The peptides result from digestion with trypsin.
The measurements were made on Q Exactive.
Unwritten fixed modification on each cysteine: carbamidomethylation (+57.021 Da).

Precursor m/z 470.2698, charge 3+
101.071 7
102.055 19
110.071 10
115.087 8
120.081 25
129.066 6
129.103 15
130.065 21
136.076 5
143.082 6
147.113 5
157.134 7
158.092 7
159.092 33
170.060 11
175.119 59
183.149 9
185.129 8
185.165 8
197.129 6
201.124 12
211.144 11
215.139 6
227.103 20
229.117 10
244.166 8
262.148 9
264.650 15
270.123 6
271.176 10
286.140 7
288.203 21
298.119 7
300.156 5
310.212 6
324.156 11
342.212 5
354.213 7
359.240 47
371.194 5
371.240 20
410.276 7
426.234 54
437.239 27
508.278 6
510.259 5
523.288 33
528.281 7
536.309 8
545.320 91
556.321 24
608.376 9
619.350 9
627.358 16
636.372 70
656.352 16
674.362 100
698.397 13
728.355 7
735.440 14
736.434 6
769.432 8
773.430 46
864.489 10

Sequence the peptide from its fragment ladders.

The precursor ion at m/z 470.2698 carries charge 3+, so its neutral mass is 1407.788 Da.

y ions read from the C-terminal end; the starting point is water plus a proton (19.018):
y1 175.119: +156.101 = R
y2 288.203: +113.084 = L/I
y3 359.240: +71.037 = A
y4 545.320: +186.080 = W
y5 674.362: +129.042 = E
y6 773.430: +99.068 = V
From the last y ion to the whole peptide (MH+): 635.36 = a stretch of undetermined residues

Reading from the N-terminal end, the b series starts at a proton (1.007):
b ion 426.234: +425.227 = a stretch of undetermined residues
b ion 523.288: +97.054 = P
b ion 636.372: +113.084 = L/I
b ion 735.440: +99.068 = V
b ion 864.489: +129.049 = E

The steps fix <gap 425.227>PLVEWALR, where a mass stands for residues that they leave open. L is written for L/I.

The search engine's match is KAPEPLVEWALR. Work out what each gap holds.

425.227 Da is KAPE, whose residues add up to 425.227.
Total: 1407.787 Da calculated, 1407.788 Da from the precursor.

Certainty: very high
Labelled peaks: 102.055 [Imm-E], 157.134 [int(AL-CO)], 158.092 [y1-NH3], 159.092 [Imm-W], 175.119 [y1], 183.149 [int(PL-CO)], 185.129 [int(AL)], 201.124 [int(VE-CO)], 211.144 [int(PL)], 227.103 [int(PE)], 229.117 [int(VE)], 262.148 [b5 2+], 264.650 [y4-NH3 2+], 271.176 [y2-NH3], 288.203 [y2], 310.212 [int(PLV)], 324.156 [int(PEP)], 342.212 [y3-NH3], 359.240 [y3], 426.234 [b4], 437.239 [int(PEPL)], 523.288 [b5], 528.281 [int(LVEW)], 536.309 [int(PEPLV)], 545.320 [y4], 608.376 [a6], 619.350 [b6-NH3], 636.372 [b6], 656.352 [y5-H2O], 674.362 [y5], 735.440 [b7], 773.430 [y6], 864.489 [b8]